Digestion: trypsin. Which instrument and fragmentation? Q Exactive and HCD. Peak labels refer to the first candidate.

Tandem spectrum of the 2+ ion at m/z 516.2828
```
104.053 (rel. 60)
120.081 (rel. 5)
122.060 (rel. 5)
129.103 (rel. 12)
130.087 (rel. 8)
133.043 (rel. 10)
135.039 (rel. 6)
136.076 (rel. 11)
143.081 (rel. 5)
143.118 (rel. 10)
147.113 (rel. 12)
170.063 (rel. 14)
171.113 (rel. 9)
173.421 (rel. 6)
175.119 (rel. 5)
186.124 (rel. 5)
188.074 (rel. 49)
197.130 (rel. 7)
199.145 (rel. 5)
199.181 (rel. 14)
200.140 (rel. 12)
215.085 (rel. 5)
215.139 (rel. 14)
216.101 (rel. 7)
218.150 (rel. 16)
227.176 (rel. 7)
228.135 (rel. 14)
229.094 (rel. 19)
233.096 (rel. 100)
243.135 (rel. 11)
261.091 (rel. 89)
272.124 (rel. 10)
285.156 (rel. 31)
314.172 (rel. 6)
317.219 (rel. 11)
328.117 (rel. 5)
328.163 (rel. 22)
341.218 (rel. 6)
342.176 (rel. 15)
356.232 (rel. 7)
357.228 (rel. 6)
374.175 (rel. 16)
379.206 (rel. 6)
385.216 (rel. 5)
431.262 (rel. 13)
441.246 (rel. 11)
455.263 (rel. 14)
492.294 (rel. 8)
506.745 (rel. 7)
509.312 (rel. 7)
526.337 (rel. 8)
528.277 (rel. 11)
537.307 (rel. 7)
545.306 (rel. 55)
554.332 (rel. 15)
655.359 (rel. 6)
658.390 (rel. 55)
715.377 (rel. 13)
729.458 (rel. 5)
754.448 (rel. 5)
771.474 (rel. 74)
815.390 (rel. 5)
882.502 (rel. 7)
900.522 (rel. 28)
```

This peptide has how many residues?
Peptide length = 9 residues.

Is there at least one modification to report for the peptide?
None.

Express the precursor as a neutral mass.
The m/z less the proton mass (1.00728), all multiplied by 2, is 1030.551 Da.

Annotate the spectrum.
- a2, 233.096
- b2, 261.091
- y7, 771.474
- M immonium, 104.053
- y6, 658.390
- y5, 545.306
- int(NVA), 285.156
- y8, 900.522
- int(NNV), 328.163
- int(NN), 229.094
- b3, 374.175
- y2, 218.150
- int(INN), 342.176
- int(IN), 228.135
- int(EL-CO), 215.139
- int(LI-CO), 199.181
- int(LINN), 455.263
- y4, 431.262
- y2-H2O, 200.140
- y1-H2O, 129.103
- y1, 147.113
- int(INNV), 441.246
- y5-NH3, 528.277
- int(EL), 243.135
- y3, 317.219
- int(VA-CO), 143.118
- int(VA), 171.113
- y1-NH3, 130.087
- int(LI), 227.176
- y8-H2O, 882.502
- int(LIN), 341.218
- y7-NH3, 754.448

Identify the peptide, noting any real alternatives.
MELINNVAK (prob. 0.99)

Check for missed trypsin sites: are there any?
Missed sites: 0.

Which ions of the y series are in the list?
y1, y2, y3, y4, y5, y6, y7 and y8.

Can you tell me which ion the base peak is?
m/z 233.096 is a2: the first 2 residues (ME), charge 1+, minus CO.